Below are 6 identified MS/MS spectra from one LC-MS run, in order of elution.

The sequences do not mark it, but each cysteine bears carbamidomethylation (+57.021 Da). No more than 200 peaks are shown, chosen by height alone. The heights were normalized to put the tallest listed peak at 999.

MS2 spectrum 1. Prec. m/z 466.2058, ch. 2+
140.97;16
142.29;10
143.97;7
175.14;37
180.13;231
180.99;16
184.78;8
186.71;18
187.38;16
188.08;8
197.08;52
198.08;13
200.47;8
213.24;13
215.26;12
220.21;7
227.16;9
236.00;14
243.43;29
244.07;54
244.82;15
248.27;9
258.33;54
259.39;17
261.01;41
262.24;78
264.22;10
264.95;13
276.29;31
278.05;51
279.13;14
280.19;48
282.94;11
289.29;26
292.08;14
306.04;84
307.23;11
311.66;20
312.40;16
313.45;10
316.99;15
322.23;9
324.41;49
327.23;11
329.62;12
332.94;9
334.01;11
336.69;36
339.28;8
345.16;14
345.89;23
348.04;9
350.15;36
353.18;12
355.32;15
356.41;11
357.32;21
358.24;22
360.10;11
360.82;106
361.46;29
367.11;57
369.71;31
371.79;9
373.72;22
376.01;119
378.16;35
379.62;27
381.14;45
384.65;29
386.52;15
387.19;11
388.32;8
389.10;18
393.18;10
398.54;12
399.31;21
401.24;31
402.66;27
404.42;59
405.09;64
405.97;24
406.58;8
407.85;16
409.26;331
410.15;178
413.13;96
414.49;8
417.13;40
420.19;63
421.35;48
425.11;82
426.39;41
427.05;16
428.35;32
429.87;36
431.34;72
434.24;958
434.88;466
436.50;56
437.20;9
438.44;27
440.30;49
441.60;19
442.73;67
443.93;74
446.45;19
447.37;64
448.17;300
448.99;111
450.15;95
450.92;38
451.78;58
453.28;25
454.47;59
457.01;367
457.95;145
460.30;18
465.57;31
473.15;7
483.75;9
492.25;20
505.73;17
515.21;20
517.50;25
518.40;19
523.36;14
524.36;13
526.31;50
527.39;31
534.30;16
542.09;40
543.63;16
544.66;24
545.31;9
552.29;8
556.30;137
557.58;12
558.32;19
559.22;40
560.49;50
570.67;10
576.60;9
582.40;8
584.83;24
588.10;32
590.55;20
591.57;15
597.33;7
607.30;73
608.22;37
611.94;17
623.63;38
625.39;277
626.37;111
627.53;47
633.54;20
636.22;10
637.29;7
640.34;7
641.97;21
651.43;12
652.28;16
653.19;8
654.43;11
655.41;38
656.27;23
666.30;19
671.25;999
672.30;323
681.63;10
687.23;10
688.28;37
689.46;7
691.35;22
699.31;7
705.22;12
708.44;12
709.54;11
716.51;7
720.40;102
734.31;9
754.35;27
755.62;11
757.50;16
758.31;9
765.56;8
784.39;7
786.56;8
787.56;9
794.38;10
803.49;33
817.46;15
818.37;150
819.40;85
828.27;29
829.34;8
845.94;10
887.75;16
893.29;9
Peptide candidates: {"LM[Oxidation]DM[Oxidation]FSR": "very high"}
Ions assigned: 175.14 = y1; 262.24 = y2; 358.24 = b3-H2O; 409.26 = y3; 457.01 = prec-H2O++; 556.30 = y4; 671.25 = y5; 672.30 = y5 isotope; 818.37 = y6; 819.40 = y6 isotope

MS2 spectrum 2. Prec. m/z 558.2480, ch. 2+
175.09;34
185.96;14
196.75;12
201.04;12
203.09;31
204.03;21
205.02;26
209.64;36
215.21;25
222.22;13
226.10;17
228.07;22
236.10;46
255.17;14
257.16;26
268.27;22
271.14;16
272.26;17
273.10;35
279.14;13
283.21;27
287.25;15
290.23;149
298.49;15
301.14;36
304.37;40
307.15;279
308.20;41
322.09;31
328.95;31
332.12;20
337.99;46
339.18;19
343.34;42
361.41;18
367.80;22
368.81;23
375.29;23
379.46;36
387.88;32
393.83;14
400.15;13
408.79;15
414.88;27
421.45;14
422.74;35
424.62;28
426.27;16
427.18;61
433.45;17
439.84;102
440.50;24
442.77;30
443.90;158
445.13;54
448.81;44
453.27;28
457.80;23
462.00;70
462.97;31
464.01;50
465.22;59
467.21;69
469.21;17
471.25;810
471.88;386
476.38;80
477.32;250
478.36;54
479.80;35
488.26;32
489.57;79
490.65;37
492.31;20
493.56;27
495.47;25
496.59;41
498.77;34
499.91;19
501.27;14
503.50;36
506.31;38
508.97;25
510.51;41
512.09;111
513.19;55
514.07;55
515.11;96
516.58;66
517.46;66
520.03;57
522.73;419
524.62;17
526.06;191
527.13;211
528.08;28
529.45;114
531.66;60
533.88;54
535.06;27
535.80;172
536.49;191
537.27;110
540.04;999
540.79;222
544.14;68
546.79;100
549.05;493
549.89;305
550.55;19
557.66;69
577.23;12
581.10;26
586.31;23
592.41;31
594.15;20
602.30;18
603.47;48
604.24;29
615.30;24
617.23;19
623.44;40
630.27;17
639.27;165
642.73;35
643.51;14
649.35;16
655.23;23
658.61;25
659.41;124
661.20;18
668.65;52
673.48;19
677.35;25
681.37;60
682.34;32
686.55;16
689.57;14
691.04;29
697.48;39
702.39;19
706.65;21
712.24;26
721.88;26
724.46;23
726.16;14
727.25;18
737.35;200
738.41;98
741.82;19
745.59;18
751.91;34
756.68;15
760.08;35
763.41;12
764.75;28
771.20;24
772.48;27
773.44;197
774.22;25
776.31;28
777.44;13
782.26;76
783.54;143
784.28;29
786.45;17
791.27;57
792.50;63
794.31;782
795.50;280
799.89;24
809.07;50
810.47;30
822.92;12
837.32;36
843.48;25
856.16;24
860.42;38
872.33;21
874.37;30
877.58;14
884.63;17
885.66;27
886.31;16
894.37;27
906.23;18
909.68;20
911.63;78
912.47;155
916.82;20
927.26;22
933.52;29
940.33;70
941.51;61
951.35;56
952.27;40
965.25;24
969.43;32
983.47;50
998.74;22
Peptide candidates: {"SSM[Oxidation]GPYGLCK": "very high"}
Ions assigned: 175.09 = b2; 307.15 = y2; 322.09 = b3; 471.25 = y8++; 477.32 = y4; 478.36 = y4 isotope; 549.05 = prec-H2O++; 639.27 = b6; 737.35 = y6; 738.41 = y6 isotope; 794.31 = y7; 795.50 = y7 isotope; 951.35 = b9-H2O; 952.27 = b9-H2O isotope; 969.43 = b9

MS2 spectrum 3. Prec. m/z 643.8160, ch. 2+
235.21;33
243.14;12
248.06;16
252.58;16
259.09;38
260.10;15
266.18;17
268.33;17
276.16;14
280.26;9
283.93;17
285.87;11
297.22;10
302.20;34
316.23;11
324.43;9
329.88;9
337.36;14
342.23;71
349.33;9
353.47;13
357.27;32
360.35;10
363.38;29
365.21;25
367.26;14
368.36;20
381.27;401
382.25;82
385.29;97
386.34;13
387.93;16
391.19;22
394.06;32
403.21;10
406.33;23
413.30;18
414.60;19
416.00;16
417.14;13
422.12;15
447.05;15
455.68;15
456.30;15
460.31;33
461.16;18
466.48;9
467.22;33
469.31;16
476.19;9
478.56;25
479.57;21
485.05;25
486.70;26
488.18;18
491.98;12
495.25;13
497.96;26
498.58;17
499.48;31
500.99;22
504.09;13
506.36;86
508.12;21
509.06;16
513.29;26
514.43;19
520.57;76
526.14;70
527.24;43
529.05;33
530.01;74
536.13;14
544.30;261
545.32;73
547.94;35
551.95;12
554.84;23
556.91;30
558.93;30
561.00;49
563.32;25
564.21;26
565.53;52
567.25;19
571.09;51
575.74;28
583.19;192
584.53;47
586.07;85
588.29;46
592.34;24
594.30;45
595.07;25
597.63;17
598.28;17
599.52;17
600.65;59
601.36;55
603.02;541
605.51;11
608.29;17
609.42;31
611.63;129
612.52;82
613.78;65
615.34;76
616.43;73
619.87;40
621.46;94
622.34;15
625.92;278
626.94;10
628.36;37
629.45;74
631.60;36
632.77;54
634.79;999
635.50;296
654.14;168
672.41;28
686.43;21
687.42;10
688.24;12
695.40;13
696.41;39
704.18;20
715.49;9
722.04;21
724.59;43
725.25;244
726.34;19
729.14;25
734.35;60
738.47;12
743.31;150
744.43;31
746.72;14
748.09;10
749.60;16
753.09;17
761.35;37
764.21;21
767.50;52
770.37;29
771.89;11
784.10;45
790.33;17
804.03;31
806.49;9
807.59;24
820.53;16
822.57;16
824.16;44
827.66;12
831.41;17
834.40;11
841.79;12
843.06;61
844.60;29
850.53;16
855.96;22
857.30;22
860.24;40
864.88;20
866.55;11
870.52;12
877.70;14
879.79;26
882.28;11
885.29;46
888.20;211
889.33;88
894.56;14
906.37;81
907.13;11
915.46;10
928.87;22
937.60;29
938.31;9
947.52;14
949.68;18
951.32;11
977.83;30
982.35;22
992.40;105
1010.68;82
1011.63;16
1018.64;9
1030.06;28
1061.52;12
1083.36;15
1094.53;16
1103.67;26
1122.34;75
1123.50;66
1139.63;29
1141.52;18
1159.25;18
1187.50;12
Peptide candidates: {"EM[Oxidation]GPLGAAYPHK": "very high"}
Ions assigned: 259.09 = b2-H2O; 381.27 = y3; 382.25 = y3 isotope; 544.30 = b5 or y4; 583.19 = b6-H2O; 601.36 = b6; 615.34 = y5; 634.79 = prec-H2O++; 672.41 = b7; 686.43 = y6; 687.42 = y6 isotope; 725.25 = b8-H2O; 726.34 = b8-H2O isotope; 743.31 = b8 or y7; 906.37 = b9; 1010.68 = y10; 1011.63 = y10 isotope

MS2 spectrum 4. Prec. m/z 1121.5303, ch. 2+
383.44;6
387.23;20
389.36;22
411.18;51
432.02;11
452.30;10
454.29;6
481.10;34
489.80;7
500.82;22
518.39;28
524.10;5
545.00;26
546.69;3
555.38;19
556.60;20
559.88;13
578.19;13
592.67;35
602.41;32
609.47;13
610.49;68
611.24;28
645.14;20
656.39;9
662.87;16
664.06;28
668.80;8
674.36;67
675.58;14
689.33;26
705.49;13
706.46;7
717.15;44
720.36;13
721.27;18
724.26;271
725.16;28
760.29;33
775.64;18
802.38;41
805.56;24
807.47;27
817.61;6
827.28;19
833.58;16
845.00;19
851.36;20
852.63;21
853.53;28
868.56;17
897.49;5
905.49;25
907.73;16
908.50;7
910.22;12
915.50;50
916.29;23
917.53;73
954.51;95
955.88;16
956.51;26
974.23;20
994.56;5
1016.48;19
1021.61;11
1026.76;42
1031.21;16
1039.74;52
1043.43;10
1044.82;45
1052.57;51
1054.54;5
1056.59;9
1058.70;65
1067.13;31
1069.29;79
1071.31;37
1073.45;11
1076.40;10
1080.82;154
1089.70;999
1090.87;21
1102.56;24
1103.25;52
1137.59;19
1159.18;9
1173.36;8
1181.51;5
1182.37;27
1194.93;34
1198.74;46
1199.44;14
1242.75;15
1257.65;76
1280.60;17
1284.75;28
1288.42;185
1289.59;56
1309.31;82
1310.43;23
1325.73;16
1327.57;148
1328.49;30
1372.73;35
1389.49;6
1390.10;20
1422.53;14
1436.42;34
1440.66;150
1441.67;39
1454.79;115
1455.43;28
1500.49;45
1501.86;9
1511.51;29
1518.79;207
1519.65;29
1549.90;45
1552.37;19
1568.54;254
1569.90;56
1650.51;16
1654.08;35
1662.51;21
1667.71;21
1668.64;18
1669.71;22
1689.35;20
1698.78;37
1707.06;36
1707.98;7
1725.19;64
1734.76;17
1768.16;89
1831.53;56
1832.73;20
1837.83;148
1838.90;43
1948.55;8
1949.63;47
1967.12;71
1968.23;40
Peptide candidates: {"M[Oxidation]KELGVGAIEEDTEPTDTYK": "very high"}
Ions assigned: 387.23 = b3-H2O; 411.18 = y3; 518.39 = b4; 674.36 = b6; 724.26 = y6; 725.16 = y6 isotope; 802.38 = b8; 853.53 = y7; 915.50 = b9; 954.51 = y8; 1052.57 = y9-NH3; 1069.29 = y9; 1288.42 = b12; 1289.59 = b12 isotope; 1327.57 = y11; 1328.49 = y11 isotope; 1372.73 = b13-NH3; 1440.66 = y12; 1441.67 = y12 isotope; 1518.79 = b14; 1519.65 = b14 isotope; 1568.54 = y14; 1667.71 = y15; 1668.64 = y15 isotope; 1698.78 = b16-H2O; 1837.83 = y17; 1838.90 = y17 isotope

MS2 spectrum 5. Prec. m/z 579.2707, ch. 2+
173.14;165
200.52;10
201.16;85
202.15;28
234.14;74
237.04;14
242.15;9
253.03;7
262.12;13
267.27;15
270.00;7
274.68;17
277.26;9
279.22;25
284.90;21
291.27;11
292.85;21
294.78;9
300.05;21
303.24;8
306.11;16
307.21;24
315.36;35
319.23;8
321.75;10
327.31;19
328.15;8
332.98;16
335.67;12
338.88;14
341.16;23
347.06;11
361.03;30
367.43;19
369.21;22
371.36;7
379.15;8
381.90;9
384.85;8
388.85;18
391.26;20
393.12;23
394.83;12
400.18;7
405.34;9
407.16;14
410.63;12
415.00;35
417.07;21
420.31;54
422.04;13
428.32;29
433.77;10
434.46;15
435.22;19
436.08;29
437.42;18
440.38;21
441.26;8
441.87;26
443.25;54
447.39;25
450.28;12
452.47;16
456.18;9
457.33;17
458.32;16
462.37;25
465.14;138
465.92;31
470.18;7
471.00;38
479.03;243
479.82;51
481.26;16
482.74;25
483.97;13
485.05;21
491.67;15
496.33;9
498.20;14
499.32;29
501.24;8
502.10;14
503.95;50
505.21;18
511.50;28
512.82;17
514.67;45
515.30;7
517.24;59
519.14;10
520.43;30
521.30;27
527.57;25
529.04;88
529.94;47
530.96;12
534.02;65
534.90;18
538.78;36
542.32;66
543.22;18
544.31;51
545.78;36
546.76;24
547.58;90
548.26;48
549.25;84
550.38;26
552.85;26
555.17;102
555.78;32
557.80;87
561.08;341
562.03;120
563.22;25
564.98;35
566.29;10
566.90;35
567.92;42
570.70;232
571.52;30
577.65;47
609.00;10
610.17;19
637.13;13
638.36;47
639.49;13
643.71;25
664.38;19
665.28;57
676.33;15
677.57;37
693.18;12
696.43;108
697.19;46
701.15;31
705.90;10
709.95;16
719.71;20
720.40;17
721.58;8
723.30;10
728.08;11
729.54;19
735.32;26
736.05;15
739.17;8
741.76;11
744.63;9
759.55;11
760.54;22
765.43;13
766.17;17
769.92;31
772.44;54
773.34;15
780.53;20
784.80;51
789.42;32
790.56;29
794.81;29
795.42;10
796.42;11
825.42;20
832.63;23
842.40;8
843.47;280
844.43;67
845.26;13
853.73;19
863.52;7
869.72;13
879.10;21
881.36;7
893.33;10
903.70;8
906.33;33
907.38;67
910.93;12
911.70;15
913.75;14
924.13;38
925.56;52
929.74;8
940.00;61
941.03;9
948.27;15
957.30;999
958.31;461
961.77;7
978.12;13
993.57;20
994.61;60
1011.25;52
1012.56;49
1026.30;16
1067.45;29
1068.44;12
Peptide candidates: {"TVNFM[Oxidation]EWSK": "very high"}
Ions assigned: 173.14 = a2; 201.16 = b2; 234.14 = y2; 420.31 = y3; 462.37 = b4; 479.03 = y7++; 529.04 = y8++; 549.25 = y4; 550.38 = y4 isotope; 696.43 = y5; 843.47 = y6; 844.43 = y6 isotope; 906.33 = b7-H2O; 907.38 = b7-NH3; 957.30 = y7; 958.31 = y7 isotope

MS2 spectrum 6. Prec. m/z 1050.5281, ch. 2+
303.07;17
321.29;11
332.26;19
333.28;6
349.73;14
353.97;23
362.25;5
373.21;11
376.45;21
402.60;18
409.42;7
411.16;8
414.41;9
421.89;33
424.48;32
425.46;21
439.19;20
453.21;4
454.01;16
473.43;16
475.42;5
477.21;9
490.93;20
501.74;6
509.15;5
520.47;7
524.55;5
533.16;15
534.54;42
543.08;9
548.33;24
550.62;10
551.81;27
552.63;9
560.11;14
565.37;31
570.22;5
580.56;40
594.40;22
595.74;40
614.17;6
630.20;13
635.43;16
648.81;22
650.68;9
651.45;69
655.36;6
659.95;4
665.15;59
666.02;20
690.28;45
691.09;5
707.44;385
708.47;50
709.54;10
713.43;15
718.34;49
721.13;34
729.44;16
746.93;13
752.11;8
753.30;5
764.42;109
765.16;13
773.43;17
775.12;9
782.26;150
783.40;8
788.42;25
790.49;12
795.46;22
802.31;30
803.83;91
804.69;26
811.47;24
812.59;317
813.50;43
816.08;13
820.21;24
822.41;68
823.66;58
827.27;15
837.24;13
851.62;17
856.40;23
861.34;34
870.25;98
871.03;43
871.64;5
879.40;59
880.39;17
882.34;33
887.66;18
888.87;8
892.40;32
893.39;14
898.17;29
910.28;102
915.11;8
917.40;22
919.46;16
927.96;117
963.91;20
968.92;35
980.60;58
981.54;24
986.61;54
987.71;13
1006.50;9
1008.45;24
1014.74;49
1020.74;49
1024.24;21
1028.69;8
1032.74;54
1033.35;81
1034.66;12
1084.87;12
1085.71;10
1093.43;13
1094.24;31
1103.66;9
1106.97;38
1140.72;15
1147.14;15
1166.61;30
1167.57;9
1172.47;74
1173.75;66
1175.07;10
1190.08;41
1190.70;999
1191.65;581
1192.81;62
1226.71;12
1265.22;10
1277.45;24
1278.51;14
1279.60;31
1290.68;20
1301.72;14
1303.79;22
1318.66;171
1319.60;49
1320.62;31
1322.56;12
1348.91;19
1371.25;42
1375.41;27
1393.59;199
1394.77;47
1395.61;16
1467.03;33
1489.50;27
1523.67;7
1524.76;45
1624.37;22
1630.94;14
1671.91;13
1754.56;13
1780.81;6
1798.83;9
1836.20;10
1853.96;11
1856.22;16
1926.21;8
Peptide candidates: {"FVDDTGFKPLTGDIYQQR": "very high"}
Ions assigned: 594.40 = y4; 595.74 = y10++; 690.28 = y5-NH3; 691.09 = y5-NH3 isotope; 707.44 = y5; 708.47 = y5 isotope; 764.42 = b7-H2O; 782.26 = b7; 783.40 = b7 isotope; 803.83 = y14-H2O++ or y14-NH3++; 812.59 = y14++; 822.41 = y6; 870.25 = y15++; 879.40 = y7; 880.39 = y7 isotope; 882.34 = a8; 892.40 = b8-H2O; 910.28 = b8; 1190.70 = y10; 1191.65 = y10 isotope; 1318.66 = y11; 1319.60 = y11 isotope; 1393.59 = b13; 1394.77 = b13 isotope

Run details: Source organism: Trypanosoma brucei. The study examines whether the Trypanosoma brucei zinc-finger protein UMSBP2 acts as a chromatin remodeler. Proteins binding UMSBP2 were captured from cell lysate on an affinity column carrying UMSBP2, eluted with high salt, separated by SDS-PAGE, and gel bands were identified by LC-MS/MS. Cell lysate passed over TbUMSBP2 affinity column; high-salt eluates separated by SDS-PAGE, bands excised and trypsin-digested; peptides analysed by LC-MS/MS on LTQ Orbitrap. Recorded for this sample: material: cell lysate; treatment: affinity pull-down with TbUMSBP2 bait; extract: high-salt eluate, SDS-PAGE gel band, tryptic digest. Protease used: trypsin. The spectra come from LTQ Orbitrap, and fragmentation was by CID. The fragment scans are low resolution (about ±0.5 m/z).